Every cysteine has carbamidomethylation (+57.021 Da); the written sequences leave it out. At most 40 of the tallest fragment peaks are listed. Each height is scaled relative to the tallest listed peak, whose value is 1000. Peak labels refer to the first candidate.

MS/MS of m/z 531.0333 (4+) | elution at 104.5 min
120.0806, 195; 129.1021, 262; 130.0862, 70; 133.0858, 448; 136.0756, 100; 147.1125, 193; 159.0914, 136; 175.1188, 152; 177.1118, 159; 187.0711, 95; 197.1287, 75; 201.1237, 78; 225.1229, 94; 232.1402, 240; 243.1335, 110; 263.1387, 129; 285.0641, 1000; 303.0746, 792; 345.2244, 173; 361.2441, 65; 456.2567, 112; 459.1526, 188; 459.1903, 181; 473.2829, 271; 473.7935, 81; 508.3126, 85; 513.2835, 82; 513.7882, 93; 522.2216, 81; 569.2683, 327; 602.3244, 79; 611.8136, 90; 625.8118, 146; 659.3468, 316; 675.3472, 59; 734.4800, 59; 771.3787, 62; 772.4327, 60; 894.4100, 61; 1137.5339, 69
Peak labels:
175.1188: y1 +R
232.1402: y2 +G
345.2244: y3 +I
473.2829: y4 +Q
602.3244: y5 +E
659.3468: y6 +G
772.4327: y7 +L
1137.5339: b9
569.2683: b9^2+
625.8118: b10^2+ +L
675.3472: b11^2+ +V
456.2567: y4-NH3
513.2835: internal WVLN
159.0914: W immonium
ID: DKWVLNHEDLVLGEQIGR
Match confidence: secure
PTMs: none; Molecular formula: C94H149N27O29; Calculated monoisotopic mass: 2120.1015 Da; Backbone bonds with an ion: 9 of 17; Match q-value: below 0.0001; Species: Homo sapiens

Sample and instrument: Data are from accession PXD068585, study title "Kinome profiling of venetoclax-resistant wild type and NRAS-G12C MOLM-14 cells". The sample under study is from Homo sapiens. Conditions of this sample: strain: MOLM-14; material: cells; genotype: NRAS G12C; extract: multiplexed kinase inhibitor bead enrichment. Digestion protease: trypsin. Setup: Q Exactive HF, HCD.